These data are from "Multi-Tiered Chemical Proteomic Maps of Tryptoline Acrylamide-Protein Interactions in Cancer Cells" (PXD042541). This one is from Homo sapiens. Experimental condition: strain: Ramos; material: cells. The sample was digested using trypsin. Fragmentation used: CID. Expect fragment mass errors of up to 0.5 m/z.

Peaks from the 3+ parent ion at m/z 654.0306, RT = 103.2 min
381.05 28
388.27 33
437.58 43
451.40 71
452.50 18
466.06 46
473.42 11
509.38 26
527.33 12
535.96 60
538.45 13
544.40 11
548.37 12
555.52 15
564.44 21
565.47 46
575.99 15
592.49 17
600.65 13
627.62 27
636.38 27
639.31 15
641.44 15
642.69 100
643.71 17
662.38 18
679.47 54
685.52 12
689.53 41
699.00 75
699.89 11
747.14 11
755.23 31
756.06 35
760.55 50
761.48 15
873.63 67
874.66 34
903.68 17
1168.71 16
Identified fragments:
| m/z | ion |
|---|---|
| 451.40 | y1 |
| 565.47 | y2 |
| 679.47 | y3 |
| 544.40 | y7^2 |
| 636.38 | y9^2 |
| 689.53 | b4 |
| 760.55 | b5 |
| 381.05 | b5^2 |
| 873.63 | b6 |
| 437.58 | b6^2 |
| 466.06 | b7^2 |
| 509.38 | b8^2 |
| 1168.71 | b9 |
| 641.44 | b10^2 |
| 755.23 | b12^2 |
| 548.37 | y2-NH3 |
| 662.38 | y3-NH3 |
| 627.62 | y9-H2O^2 |
| 575.99 | b9-H2O^2 |
| 452.50 | y1 isotope |
| 761.48 | b5 isotope |
| 874.66 | b6 isotope |
Interpretation: [TMTpro]-AALEALGSC[Trioxidation]LNNK[TMTpro] (strong, 90%)
Cleavages seen: 9 of 12
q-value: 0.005
From protein: Serine hydroxymethyltransferase, mitochondrial (SHMT2, P34897)
Residues: 83-95
Residues the ladder does not order: A1-E4